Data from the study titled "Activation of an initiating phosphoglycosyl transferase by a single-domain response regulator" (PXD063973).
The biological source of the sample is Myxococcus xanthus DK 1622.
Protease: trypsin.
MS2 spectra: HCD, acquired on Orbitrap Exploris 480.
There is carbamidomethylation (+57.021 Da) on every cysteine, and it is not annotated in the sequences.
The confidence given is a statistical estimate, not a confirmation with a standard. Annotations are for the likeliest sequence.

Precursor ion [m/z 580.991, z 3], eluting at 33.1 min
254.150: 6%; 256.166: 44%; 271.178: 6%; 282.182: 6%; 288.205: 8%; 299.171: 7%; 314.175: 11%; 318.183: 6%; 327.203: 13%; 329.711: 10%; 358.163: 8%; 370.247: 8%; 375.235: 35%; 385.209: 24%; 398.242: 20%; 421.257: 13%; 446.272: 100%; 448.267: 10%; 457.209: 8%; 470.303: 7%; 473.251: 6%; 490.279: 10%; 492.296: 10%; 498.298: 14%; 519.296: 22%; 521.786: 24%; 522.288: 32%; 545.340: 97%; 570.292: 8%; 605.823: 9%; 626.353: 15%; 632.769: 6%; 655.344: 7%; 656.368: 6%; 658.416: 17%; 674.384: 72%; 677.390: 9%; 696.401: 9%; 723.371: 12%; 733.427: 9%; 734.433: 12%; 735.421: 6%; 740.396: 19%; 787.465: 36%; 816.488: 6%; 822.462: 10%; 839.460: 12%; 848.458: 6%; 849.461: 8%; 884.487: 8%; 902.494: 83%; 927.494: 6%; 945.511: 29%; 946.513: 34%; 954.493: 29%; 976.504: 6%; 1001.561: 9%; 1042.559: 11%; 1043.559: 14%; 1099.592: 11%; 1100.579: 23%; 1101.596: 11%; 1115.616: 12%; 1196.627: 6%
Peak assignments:
* 256.166 = b(3)
* 271.178 = y(2)-NH3
* 288.205 = y(2)
* 358.163 = DLE internal
* 375.235 = y(3)
* 385.209 = b(4)
* 446.272 = y(4)
* 498.298 = b(5)
* 545.340 = y(5)
* 626.353 = b(6)
* 656.368 = y(6)-H2O
* 674.384 = y(6)
* 723.371 = b(7)-NH3
* 740.396 = b(7)
* 787.465 = y(7)
* 839.460 = b(8)
* 884.487 = y(8)-H2O
* 902.494 = y(8)
* 954.493 = b(9)
* 1001.561 = y(9)
* 1115.616 = y(10)
* 1196.627 = b(11)
Putative peptide: ALAELQNVDLEVASLR, very high, 99%
PTMs: none; Monoisotopic mass: 1739.9418 Da; Explained intensity: 57%; Protein: Uncharacterized protein (MXAN_5727, Q1D0F8); Species: Myxococcus xanthus; Measured neutral mass: 1739.951 Da; Residues the ladder does not order: A1-A3, L15-R16
Another precursor seems to contribute: AALAALQGPPDTIAAMVK [z=3] - b(4) 327.203, b(5) 398.242, y(5) 519.296, b(8) 696.401, y(7) 733.427, y(8) 848.458, y(9) 945.511, y(10) 1042.559